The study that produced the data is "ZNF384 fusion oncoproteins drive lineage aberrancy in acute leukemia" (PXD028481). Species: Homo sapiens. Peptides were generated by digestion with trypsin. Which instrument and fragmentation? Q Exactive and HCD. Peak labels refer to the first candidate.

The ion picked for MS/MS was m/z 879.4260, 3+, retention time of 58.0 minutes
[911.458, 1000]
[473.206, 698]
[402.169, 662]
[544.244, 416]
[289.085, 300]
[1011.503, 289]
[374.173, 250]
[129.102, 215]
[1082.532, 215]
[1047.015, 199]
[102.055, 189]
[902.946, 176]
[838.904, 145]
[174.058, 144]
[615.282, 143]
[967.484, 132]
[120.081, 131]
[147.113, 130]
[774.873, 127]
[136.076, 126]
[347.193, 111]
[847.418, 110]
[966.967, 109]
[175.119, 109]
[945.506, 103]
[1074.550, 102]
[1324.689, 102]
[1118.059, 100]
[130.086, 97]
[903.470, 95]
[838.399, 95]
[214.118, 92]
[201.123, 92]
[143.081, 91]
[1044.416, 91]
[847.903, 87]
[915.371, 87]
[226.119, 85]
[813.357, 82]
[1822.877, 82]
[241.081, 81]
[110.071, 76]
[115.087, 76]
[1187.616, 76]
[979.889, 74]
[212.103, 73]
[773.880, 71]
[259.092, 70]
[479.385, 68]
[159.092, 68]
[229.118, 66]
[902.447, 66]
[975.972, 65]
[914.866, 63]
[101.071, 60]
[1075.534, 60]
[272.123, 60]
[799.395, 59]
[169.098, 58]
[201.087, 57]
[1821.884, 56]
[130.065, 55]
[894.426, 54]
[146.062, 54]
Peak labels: 147.11 is y1 +K; 347.19 is y3 +AE; 945.51 is y8; 1074.55 is y9 +E; 1187.62 is y10 +L; 1324.69 is y11 +H; 1821.88 is y17; 911.46 is y17²⁺; 975.97 is y18²⁺ +E; 1011.50 is y19²⁺ +A; 1047.02 is y20²⁺ +A; 1082.53 is y21²⁺ +A; 1118.06 is y22²⁺ +A; 174.06 is b1 +[Acetyl]-M; 289.09 is b2 +D; 402.17 is b3 +L; 473.21 is b4 +A; 544.24 is b5 +A; 615.28 is b6 +A; 129.10 is y1-H2O; 130.09 is y1-NH3; 902.45 is y17-H2O²⁺; 902.95 is y17-NH3²⁺; 966.97 is y18-H2O²⁺; 146.06 is a1; 374.17 is a3; 115.09 is int(AA-CO); 143.08 is int(AA); 201.09 is int(AE); 201.12 is int(DL-CO); 214.12 is int(AAA); 226.12 is int(PGA); 229.12 is int(DL); 272.12 is int(AAE); 101.07 is imm. Q; 102.06 is imm. E; 110.07 is imm. H; 1822.88 is y17+i
Match: [Acetyl]-MDLAAAAEPGAGSQHLEVRDEVAEK
P(correct): 0.99
Modified residues: acetylation on the N-terminus | Monoisotopic mass: 2635.2548 Da | Organism: Homo sapiens | Stretches of unproven order: P9-Q14, V18-V22, A23-E24